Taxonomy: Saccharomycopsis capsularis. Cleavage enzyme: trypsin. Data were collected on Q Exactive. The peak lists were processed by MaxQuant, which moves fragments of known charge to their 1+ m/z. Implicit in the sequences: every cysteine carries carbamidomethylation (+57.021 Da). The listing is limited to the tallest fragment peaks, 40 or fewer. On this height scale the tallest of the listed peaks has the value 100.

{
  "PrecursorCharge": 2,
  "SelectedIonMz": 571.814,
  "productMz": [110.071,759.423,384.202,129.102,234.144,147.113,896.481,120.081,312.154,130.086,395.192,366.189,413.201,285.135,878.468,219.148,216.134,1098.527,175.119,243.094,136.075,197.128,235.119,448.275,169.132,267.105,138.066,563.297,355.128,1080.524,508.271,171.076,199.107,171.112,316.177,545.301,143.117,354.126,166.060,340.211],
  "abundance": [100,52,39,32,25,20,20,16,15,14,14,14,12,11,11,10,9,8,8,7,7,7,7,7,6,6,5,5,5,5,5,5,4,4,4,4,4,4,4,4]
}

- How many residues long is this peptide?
  Number of residues: 10.

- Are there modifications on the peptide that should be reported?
  No, nothing to report.

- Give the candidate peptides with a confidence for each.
  1. VFHPVDTISK	very high, 99%

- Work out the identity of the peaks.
  110.071 (imm. H), 120.081 (imm. F), 129.102 (y1-H2O), 130.086 (y1-NH3), 147.113 (y1), 169.132 (int. PV-CO), 197.128 (int. PV), 216.134 (y2-H2O), 219.148 (a2), 234.144 (y2), 235.119 (int. HP), 285.135 (int. FH), 312.154 (int. PVD), 366.189 (b3-H2O), 384.202 (b3), 413.201 (int. PVDT), 448.275 (y4), 563.297 (y5), 759.423 (y7), 878.468 (y8-H2O), 896.481 (y8)

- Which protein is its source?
  Ggc1 protein (DASC09_060510, A0AAV5QUW7, Saccharomycopsis crataegensis), residues 29 to 38.

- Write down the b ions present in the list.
  b3.